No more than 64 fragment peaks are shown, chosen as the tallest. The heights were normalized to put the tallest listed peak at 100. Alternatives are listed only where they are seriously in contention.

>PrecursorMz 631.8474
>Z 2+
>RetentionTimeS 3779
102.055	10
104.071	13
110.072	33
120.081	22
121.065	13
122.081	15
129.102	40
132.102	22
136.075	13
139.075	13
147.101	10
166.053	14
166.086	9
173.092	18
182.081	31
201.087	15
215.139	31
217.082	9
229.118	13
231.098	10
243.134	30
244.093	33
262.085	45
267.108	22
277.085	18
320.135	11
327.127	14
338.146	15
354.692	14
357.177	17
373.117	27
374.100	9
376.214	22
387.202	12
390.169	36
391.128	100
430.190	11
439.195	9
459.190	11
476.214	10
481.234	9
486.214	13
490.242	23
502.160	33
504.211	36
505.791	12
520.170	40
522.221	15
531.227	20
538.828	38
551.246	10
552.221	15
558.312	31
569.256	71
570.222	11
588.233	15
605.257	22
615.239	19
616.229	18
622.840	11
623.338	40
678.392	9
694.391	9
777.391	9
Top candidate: REAVEAVVRSF
Est. probability: 50%
Neutral mass: 1261.680 Da
Ions assigned: y1 at 166.09; y6 at 678.39; b9++ at 505.79; p-H2O++ at 622.84; p-NH3++ at 623.34; E immonium at 102.06; F immonium at 120.08

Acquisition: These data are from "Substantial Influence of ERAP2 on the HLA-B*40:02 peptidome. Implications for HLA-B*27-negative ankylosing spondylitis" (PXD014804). Organism(s): Homo sapiens. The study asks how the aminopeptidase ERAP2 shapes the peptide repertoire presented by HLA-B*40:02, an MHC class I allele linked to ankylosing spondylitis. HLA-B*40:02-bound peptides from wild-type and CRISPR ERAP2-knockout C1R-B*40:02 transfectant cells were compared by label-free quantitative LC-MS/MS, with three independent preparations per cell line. No protease digestion was performed before the peptides were measured. Recorded with HCD fragmentation (instrument: Q Exactive).